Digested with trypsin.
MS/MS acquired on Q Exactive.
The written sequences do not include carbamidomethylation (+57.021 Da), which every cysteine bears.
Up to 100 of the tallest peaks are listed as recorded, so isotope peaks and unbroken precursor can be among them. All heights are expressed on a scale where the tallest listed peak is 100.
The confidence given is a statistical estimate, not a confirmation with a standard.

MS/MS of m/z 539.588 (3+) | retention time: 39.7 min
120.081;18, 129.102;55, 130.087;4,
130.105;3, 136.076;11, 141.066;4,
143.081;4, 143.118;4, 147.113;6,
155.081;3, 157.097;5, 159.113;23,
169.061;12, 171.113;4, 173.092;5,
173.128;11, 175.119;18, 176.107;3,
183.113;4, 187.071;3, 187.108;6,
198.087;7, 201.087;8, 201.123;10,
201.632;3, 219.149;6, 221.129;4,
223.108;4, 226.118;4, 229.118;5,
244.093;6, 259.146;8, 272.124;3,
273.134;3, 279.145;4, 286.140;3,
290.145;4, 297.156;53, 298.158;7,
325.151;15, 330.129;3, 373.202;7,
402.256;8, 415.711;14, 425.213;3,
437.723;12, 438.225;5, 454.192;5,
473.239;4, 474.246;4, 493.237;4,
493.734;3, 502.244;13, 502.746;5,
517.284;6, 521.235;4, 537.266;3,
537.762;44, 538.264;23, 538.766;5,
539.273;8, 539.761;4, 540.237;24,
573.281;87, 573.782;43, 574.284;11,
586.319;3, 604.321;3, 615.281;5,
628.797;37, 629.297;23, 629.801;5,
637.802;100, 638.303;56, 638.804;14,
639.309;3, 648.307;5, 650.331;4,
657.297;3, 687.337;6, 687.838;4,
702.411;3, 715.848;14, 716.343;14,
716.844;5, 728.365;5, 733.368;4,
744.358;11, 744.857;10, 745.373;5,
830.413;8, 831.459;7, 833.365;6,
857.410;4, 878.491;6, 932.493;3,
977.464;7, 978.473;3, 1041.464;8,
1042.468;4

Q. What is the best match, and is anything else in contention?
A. EGGVEAAEELDDARR
Estimated probability: 99%

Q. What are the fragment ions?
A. 637.80 y11++, 573.28 y10++, 638.30 y11++ M+1, 129.10 internal-GV-CO, 537.76 y9++, 573.78 y10++ M+1, 628.80 y11-H2O++, 629.30 y11-H2O++ M+1, 538.26 y9++ M+1, 175.12 y1, 325.15 b4-H2O, 638.80 y11++ M+2, 715.85 y13++, 716.34 y13++ M+1, 502.24 y8++, 437.72 y7++, 169.06 b2-H2O, 744.36 y14++, 574.28 y10++ M+2, 201.12 internal-VE-CO, 744.86 y14++ M+1, 402.26 y3, 201.09 internal-EA, 259.15 y4++, 373.20 y6++, 687.34 y12++, 517.28 y4, 244.09 b3, 454.19 b5-H2O, 615.28 y5-NH3, 438.23 y7++ M+1, 502.75 y8++ M+1, 629.80 y11-H2O++ M+2, 538.77 y9++ M+2, 157.10 internal-GV, 173.09 internal-EA-CO, 728.37 y6-NH3, 716.84 y13++ M+2, 229.12 internal-VE, 687.84 y12++ M+1, 493.24 y8-H2O++, 143.08 internal-AA, 857.41 y7-NH3, 639.31 y11++ M+3, 272.12 internal-EAA, 330.13 internal-AEE, 187.07 b2, 201.63 y3++, 493.73 y8-H2O++ M+1, 286.14 internal-GVE, 130.11 internal-GV-CO M+1